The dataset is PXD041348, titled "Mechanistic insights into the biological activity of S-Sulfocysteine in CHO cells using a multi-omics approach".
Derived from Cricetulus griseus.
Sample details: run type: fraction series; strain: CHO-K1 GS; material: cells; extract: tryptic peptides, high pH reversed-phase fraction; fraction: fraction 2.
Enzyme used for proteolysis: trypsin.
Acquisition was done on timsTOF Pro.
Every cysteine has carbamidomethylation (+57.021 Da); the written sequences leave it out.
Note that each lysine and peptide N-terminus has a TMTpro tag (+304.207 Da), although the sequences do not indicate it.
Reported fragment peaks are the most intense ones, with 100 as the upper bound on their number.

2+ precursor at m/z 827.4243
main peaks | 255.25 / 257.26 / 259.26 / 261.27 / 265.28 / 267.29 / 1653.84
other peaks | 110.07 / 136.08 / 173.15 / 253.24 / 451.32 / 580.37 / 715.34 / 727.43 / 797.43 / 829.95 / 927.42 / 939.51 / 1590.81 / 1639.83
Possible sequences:
1. CYSPDFEK | likely
Observed mass: 1652.834 Da
Peaks accounted for: {"imm Y": 136.08, "y1": 451.32, "y2": 580.37, "b3": 715.34, "y3": 727.43, "b5": 927.42, "y5": 939.51, "precursor": 1653.84}